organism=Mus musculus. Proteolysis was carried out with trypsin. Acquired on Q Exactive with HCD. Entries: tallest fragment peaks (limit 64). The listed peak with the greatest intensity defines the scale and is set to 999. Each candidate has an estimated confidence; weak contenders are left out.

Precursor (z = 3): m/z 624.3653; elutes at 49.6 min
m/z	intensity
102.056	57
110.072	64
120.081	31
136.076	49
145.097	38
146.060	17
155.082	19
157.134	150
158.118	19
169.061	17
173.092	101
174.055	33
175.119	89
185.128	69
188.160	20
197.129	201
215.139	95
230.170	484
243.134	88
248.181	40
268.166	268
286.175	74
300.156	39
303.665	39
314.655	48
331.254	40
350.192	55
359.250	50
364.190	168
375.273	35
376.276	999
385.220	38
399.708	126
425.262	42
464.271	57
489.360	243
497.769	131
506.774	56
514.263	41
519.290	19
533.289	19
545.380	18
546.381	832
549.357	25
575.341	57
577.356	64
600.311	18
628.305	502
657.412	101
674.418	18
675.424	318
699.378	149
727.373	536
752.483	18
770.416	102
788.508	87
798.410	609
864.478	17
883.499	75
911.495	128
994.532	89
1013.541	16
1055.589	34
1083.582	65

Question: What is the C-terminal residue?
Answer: K (lysine).

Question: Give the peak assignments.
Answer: 376.276: y1, 489.360: y2, 546.381: y3, 675.424: y4, 788.508: y5, 385.220: b3, 514.263: b4, 628.305: b5, 314.655: b5 2+, 727.373: b6, 364.190: b6 2+, 798.410: b7, 399.708: b7 2+, 911.495: b8, 506.774: b9 2+, 1083.582: b10, 359.250: y1-NH3, 657.412: y4-H2O, 994.532: b9-H2O, 497.769: b9-H2O 2+, 533.289: b10-H2O 2+, 600.311: a5, 699.378: a6, 770.416: a7, 883.499: a8, 1055.589: a10, 145.097: int. TA-CO, 155.082: int. TA-H2O, 157.134: int. AI-CO, 173.092: int. TA, 185.128: int. AI, 197.129: int. IT-H2O, 215.139: int. IT, 243.134: int. LE, 268.166: int. AIT-H2O, 286.175: int. AIT, 300.156: int. LEG, 102.056: Imm-E, 230.170: cleaved tag

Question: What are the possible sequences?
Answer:
1. REVENVAITALEGLK[TMT6plex], 99%

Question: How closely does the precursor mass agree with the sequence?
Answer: Since the calculated m/z is 624.3648, the error works out to +0.7 ppm.

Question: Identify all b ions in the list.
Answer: b3, b4, b5, b6, b7, b8, b9 and b10.